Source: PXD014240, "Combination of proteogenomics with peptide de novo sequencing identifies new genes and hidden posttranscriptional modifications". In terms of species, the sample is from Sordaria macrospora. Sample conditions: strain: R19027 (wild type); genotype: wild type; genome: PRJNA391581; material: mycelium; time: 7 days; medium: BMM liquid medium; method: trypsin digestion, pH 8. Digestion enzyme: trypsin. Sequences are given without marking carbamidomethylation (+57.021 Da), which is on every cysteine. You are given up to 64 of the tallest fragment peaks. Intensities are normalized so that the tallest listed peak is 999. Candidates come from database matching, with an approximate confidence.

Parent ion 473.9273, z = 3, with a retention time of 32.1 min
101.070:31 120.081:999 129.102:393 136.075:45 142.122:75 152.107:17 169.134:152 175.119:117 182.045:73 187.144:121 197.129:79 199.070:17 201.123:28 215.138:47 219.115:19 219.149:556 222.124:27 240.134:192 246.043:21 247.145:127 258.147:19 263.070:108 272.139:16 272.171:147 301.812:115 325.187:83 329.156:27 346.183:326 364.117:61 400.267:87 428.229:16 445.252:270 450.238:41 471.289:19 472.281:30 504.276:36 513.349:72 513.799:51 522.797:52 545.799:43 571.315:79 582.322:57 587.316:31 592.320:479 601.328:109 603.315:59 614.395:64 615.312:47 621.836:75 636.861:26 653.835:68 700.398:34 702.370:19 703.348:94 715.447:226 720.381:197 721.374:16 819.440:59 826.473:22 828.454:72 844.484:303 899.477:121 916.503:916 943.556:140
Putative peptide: FVEKPVQFVGNR [high]
Molecular formula: C66H102N18O17
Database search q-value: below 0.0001
Protein match: Mannose-1-phosphate guanyltransferase (SMACR_07928, A0A8S8ZBS7)
Protein positions: 160-171
Species: Sordaria macrospora
Precursor neutral mass: 1418.760 Da
Order taken from the database: G10-N11
Peak labels: 101.070 -> Q immonium, 120.081 -> F immonium, 169.134 -> internal-PV-CO, 175.119 -> y1, 197.129 -> internal-PV, 219.149 -> a2, 240.134 -> internal-EK-H2O, 247.145 -> b2, 258.147 -> internal-EK, 272.139 -> y2-NH3, 325.187 -> internal-PVQ, 329.156 -> y3-NH3, 346.183 -> y3, 428.229 -> y4-NH3, 445.252 -> y4, 450.238 -> y8-NH3++, 504.276 -> b4, 522.797 -> y9++, 587.316 -> y10++, 592.320 -> y5, 601.328 -> b5, 636.861 -> y11++, 700.398 -> b6, 703.348 -> y6-NH3, 720.381 -> y6, 819.440 -> y7, 828.454 -> b7, 899.477 -> y8-NH3, 916.503 -> y8
Probably mixed in: LTDM(ox)VETTLKPR (3+, m/z 473.92): 215.138 -> b2, 272.171 -> y2, 400.267 -> y3, 513.349 -> y4, 614.395 -> y5, 715.447 -> y6, 844.484 -> y7, 943.556 -> y8